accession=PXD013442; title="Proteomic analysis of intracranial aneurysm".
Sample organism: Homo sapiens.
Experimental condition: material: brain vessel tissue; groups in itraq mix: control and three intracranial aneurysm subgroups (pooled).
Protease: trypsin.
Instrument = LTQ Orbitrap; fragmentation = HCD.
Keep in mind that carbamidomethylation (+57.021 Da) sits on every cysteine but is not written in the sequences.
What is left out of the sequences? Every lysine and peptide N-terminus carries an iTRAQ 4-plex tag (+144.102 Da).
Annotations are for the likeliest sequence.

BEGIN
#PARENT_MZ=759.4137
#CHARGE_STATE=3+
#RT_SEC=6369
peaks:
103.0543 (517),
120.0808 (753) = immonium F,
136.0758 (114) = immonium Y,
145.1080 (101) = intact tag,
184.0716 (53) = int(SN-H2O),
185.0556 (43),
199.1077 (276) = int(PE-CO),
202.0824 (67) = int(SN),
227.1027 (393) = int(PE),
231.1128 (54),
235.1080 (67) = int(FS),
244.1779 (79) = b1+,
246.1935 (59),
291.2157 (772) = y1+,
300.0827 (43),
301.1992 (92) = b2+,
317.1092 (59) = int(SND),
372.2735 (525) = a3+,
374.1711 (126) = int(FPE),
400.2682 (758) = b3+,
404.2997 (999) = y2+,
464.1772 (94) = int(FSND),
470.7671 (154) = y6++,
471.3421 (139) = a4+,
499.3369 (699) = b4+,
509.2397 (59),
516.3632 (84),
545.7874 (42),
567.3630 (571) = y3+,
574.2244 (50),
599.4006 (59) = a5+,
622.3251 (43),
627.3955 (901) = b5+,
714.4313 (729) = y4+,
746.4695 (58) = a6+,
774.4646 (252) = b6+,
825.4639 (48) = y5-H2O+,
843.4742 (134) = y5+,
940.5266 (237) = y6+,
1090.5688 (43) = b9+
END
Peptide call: VGVVQFSNDVFPEFYLK
Certainty: 99%
Other contenders: nothing close
Modified residues: only the fixed ones
Formula: C104[13C]6H162N22[15N]2O28
Calculated monoisotopic mass: 2275.2132 Da
Precursor mass error: +2.6 ppm
Intensity explained: 90%
From protein: Collagen alpha-3(VI) chain (COL6A3, P12111)
Residues: 1475-1491